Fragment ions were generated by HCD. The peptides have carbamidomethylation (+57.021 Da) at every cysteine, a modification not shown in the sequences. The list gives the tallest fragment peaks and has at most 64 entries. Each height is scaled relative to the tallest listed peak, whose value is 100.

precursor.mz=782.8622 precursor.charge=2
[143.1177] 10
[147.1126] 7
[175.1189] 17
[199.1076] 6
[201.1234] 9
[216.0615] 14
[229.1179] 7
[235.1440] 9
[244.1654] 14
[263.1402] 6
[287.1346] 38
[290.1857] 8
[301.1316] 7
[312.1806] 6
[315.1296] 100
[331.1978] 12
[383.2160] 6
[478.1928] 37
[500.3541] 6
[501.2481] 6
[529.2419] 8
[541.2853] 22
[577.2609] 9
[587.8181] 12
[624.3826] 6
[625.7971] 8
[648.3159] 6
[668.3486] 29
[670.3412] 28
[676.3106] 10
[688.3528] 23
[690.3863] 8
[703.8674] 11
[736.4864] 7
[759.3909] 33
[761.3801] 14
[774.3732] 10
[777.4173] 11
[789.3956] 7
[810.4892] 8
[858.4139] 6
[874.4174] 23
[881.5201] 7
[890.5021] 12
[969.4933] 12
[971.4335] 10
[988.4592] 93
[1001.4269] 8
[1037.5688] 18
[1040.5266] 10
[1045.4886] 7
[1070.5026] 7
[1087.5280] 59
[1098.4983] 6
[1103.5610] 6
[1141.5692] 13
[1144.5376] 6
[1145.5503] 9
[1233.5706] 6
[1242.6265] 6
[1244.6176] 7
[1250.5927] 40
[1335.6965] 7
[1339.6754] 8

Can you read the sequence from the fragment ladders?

At charge 2+, a precursor m/z of 782.8622 gives a neutral mass of 1563.710 Da.

y series, read from the C-terminus, beginning at water plus a proton (19.018):
y1 175.1189: +156.1011 = R
y2 312.1806: +137.0617 = H
y3 383.2160: +71.0354 = A
y5 541.2853: +158.0693 = possibly A + S, or G + T (order not shown)
y6 688.3528: +147.0675 = F
y7 759.3909: +71.0381 = A
y8 874.4174: +115.0265 = D
y9 988.4592: +114.0418 = N
y10 1087.5280: +99.0688 = V
y11 1250.5927: +163.0647 = Y
Whole peptide (MH+) minus the last y ion: 314.12 = possibly Q + W (order not shown)

b series, reading in from the N-terminus, initial value a proton (1.007):
b(n) 216.0615: +215.0542 = residues left unassigned
b(n) 315.1296: +99.0681 = V
b(n) 478.1928: +163.0632 = Y
b(n) 577.2609: +99.0681 = V

The steps fix <215.0542>VYVNDAF<158.0693>AHR, where a mass stands for residues that they leave open.

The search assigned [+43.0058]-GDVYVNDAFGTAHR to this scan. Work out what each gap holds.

[+43.0058]-GD accounts for the 215.0542 gap (calc. 215.054).
GT accounts for the 158.0693 gap (calc. 158.069).
Peptide mass: 1563.707 Da (calculated).

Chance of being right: 99%
Annotation: 175.1189 = y1, 312.1806 = y2, 383.2160 = y3, 541.2853 = y5, 688.3528 = y6, 759.3909 = y7, 874.4174 = y8, 988.4592 = y9, 1087.5280 = y10, 1250.5927 = y11, 625.7971 = y11++, 216.0615 = b2, 315.1296 = b3, 478.1928 = b4, 577.2609 = b5, 670.3412 = y6-H2O, 971.4335 = y9-NH3, 1070.5026 = y10-NH3, 1233.5706 = y11-NH3, 287.1346 = a3, 235.1440 = VY-CO internal, 263.1402 = VY internal